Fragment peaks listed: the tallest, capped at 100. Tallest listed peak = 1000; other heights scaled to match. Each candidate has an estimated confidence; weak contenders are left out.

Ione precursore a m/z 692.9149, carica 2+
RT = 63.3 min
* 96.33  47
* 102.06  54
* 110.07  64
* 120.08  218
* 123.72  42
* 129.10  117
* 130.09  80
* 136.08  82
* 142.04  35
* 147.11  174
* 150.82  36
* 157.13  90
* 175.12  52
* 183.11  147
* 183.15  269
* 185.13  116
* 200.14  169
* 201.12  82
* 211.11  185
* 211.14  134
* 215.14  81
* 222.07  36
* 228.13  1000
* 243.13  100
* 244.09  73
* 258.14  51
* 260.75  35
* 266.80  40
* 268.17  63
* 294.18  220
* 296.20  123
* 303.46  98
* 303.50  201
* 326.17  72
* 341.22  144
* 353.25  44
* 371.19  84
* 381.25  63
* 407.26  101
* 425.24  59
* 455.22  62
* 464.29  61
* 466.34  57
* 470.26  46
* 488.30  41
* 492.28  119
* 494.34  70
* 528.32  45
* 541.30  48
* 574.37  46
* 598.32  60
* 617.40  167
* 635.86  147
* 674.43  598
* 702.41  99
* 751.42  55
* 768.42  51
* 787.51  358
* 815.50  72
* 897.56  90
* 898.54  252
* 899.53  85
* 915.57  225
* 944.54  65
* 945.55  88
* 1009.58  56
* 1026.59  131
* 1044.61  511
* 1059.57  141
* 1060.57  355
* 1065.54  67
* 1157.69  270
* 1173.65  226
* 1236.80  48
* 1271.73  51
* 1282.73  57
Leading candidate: LNIEQLGPLLFK
ID confidence: near certain
PTMs: none
Calculated monoisotopic mass: 1383.8126 Da
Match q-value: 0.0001
Stretches of unproven order: P8-L9
Peaks accounted for:
- b(2), 228.13
- y(6), 674.43
- y(9), 1044.61
- y(7), 787.51
- y(10), 1157.69
- y(8)-NH3, 898.54
- y(8), 915.57
- y(2), 294.18
- imm. F, 120.08
- b(2)-NH3, 211.11
- y(1), 147.11
- a(2), 200.14
- y(5), 617.40
- b(3), 341.22
- y(9)-H2O, 1026.59
- y(1)-H2O, 129.10
- y(3), 407.26
- internal-IE, 243.13
- internal-IEQ, 371.19
- internal-IE-CO, 215.14
- y(1)-NH3, 130.09
- internal-LGP, 268.17
- internal-LGPL, 381.25
- b(5), 598.32
- imm. E, 102.06
- y(11), 1271.73
- b(7), 768.42
- b(4), 470.26
Further peaks fit a co-eluting peptide: LPIDELESLVVR/2 at m/z 691.90, with y(1) 175.12, b(2) 211.14, y(6) 702.41, y(7) 815.50, y(8) 944.54, y(9) 1059.57

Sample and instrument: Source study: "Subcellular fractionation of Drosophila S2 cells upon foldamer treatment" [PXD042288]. The origin of the sample is Drosophila melanogaster. Conditions of this sample: material: cultured cells; medium: Schneider's Drosophila medium; time: 48 h. Proteins were subjected to digestion with trypsin. MS2 spectra: HCD, acquired on Q Exactive HF.